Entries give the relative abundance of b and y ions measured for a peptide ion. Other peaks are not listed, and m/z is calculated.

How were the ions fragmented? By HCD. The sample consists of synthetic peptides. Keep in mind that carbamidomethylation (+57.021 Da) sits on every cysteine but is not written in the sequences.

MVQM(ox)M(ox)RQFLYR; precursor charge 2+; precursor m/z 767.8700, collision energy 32
(175.12 999) y1
(231.12 201) b2
(338.18 185) y2
(359.17 199) b3
(451.27 149) y3
(726.39 318) y5

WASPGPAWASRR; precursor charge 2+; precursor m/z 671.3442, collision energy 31
(175.12 358) y1
(258.12 284) b2
(331.22 24) y2
(345.16 216) b3
(418.25 28) y3
(422.23 74) y7 2+
(450.74 66) y8 2+
(489.29 36) y4
(499.27 999) y9 2+
(542.79 695) y10 2+
(578.30 231) y11 2+
(667.32 20) b7
(675.37 31) y5
(843.46 59) y7
(853.40 19) b8
(900.48 46) y8
(997.53 142) y9
(1084.56 61) y10
(1155.60 40) y11
(1167.57 114) b11

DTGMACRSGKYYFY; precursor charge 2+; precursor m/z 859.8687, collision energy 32
(182.08 286) y1
(217.08 266) b2
(274.10 459) b3
(329.15 989) y2
(405.14 187) b4
(476.18 160) b5
(492.21 68) y3
(532.73 140) b10 2+
(614.27 999) b11 2+
(695.80 433) b12 2+
(751.83 118) y12 2+
(769.33 66) b13 2+
(792.31 180) b7
(879.34 79) b8
(936.37 230) b9
(1064.46 666) b10
(1083.53 92) y8
(1227.52 329) b11
(1243.56 122) y9
(1314.59 102) y10
(1390.59 154) b12

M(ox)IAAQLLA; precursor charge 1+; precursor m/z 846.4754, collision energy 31
(203.14 54) y2
(261.13 721) b2
(316.22 19) y3
(332.16 999) b3
(403.20 410) b4
(444.28 31) y4
(531.26 454) b5
(644.34 387) b6
(757.43 30) b7

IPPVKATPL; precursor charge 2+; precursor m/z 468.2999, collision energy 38
(132.10 35) y1
(211.14 213) b2
(229.15 999) y2
(265.17 13) y5 2+
(330.20 103) y3
(354.23 50) b7 2+
(363.23 256) y7 2+
(401.24 9) y4
(402.75 83) b8 2+
(411.76 323) y8 2+
(529.33 184) y5
(606.40 8) b6
(628.40 62) y6
(707.45 143) b7
(725.46 354) y7
(804.50 19) b8
(822.51 82) y8

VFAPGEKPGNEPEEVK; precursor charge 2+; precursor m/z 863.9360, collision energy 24
(147.11 30) y1
(246.18 59) y2
(247.14 98) b2
(318.18 66) b3
(375.22 20) y3
(415.23 5) b4
(472.26 6) b5
(563.78 9) b11 2+
(563.79 9) y10 2+
(601.32 138) y5
(628.31 5) y11 2+
(656.82 11) y12 2+
(676.83 9) b13 2+
(705.35 999) y13 2+
(729.39 41) b7
(730.36 12) y6
(740.87 412) y14 2+
(741.35 106) b14 2+
(790.88 32) b15 2+
(814.40 74) y15 2+
(844.40 6) y7
(883.47 4) b9
(901.43 12) y8
(997.51 11) b10
(998.48 265) y9
(1126.55 107) b11
(1126.57 107) y10
(1255.62 9) y11
(1312.64 21) y12
(1352.65 19) b13
(1409.69 132) y13
(1480.73 27) y14
(1481.69 57) b14
(1580.76 28) b15

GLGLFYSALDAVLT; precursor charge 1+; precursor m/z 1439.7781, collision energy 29
(651.35 539) b6
(809.42 447) b8
(922.50 622) b9
(1037.53 627) b10
(1108.57 793) b11
(1207.64 999) b12
(1320.72 459) b13

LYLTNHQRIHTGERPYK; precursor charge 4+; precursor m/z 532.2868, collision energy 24
(147.11 12) y1
(277.15 117) b2
(390.24 10) b3
(425.72 8) y7 2+
(462.25 4) y11 3+
(507.94 14) y12 3+
(545.95 25) y13 3+
(573.97 20) b14 3+
(579.64 165) y14 3+
(617.33 999) y15 3+
(660.68 13) b16 3+
(671.69 340) y16 3+
(692.88 8) y11 2+
(749.39 13) y6
(761.41 6) y12 2+
(850.44 6) y7
(868.95 9) y14 2+